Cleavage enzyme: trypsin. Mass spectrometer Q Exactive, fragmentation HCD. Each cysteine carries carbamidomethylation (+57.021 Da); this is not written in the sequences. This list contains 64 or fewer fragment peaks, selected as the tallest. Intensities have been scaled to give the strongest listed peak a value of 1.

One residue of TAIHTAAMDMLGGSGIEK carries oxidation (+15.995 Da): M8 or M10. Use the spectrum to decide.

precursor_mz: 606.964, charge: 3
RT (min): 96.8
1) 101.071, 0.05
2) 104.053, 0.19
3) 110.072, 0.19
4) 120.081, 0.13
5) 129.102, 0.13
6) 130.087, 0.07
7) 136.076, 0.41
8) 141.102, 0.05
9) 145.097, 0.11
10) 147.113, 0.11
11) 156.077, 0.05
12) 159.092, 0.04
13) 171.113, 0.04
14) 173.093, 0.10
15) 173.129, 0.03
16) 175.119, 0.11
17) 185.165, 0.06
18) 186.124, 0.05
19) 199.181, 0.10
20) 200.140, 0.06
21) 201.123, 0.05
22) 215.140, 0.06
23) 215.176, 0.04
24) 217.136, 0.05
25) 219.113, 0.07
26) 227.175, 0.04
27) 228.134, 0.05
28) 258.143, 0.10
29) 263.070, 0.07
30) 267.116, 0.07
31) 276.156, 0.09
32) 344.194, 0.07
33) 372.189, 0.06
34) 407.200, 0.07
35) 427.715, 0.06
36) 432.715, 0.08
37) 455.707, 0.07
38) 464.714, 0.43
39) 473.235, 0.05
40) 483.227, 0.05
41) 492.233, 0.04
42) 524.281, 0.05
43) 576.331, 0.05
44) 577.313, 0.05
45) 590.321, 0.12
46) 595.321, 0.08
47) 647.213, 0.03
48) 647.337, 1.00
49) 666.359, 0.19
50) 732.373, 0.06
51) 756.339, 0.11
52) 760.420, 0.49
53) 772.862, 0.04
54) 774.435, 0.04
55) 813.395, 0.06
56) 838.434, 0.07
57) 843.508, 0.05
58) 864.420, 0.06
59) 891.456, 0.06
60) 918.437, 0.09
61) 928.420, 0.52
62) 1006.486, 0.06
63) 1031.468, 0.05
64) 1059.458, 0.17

Modification site M8, peptide TAIHTAAM(ox)DMLGGSGIEK. ion(s): b8++ at 407.200, b9++ at 464.714 and b9 at 928.420 | fits: M8 | does not fit: M10.

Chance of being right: 0.99
Interpreted peaks: 104.053: imm. M; 110.072: imm. H; 129.102: y1-H2O; 130.087: y1-NH3; 145.097: a2; 147.113: y1; 171.113: internal-LG; 173.093: b2; 228.134: internal-LGG; 258.143: y2-H2O; 263.070: internal-M(ox)D; 276.156: y2; 407.200: b8++; 455.707: b9-H2O++; 464.714: b9++; 524.281: b5; 577.313: b6-H2O; 590.321: y6; 595.321: b6; 647.337: y7; 666.359: b7; 760.420: y8; 813.395: b8; 864.420: b9-CH4SO; 891.456: y9; 928.420: b9; 1006.486: y10; 1031.468: a10; 1059.458: b10